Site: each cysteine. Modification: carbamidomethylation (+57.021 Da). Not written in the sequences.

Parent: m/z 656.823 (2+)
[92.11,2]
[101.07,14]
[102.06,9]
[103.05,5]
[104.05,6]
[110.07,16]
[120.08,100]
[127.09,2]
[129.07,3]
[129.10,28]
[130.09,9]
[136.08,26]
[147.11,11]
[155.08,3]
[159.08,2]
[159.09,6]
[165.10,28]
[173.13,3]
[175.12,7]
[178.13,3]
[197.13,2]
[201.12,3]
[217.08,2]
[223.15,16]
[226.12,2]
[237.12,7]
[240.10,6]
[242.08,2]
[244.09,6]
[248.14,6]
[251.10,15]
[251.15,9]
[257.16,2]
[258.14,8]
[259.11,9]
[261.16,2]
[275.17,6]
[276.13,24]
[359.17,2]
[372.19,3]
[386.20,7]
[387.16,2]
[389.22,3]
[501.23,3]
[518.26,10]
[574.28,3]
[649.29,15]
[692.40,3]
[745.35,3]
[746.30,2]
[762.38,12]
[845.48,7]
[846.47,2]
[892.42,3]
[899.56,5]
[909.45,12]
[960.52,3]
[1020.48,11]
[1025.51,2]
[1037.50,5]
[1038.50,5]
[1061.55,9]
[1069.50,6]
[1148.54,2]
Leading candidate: FQQFLMNEQK, very high
Chemical formula: C59H89N15O17S
Calculated mass: 1311.6282 Da
Explained intensity: 59%
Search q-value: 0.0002
Protein: Phosphoinositide phospholipase C (MEDL_50967, A0A8S3U4V6)
Measured neutral mass: 1311.631 Da
Residues whose order the peaks leave open: F1-Q2, N7-E8
Marked peaks: 147.11 is y1; 275.17 is y2; 518.26 is y4; 649.29 is y5; 762.38 is y6; 909.45 is y7; 1037.50 is y8; 276.13 is b2; 129.10 is y1-H2O; 130.09 is y1-NH3; 257.16 is y2-H2O; 258.14 is y2-NH3; 386.20 is y3-H2O; 501.23 is y4-NH3; 745.35 is y6-NH3; 892.42 is y7-NH3; 574.28 is y9-H2O^2; 259.11 is b2-NH3; 387.16 is b3-NH3; 248.14 is a2; 244.09 is int(NE); 261.16 is int(FL); 359.17 is int(LMN); 389.22 is int(QFL); 101.07 is immonium Q; 102.06 is immonium E; 104.05 is immonium M; 120.08 is immonium F; 1038.50 is y8 isotope

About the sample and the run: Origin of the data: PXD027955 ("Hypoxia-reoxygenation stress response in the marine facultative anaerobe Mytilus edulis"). Sample organism: Mytilus edulis. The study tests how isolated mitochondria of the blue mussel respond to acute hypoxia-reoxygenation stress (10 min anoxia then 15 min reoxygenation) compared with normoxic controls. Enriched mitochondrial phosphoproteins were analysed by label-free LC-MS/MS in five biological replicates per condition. Sample details: material: digestive gland mitochondria; extract: phosphoprotein enrichment; treatment: hypoxia-reoxygenation (10 min anoxia, 15 min reoxygenation). Digested with trypsin. MS instrument: Q Exactive.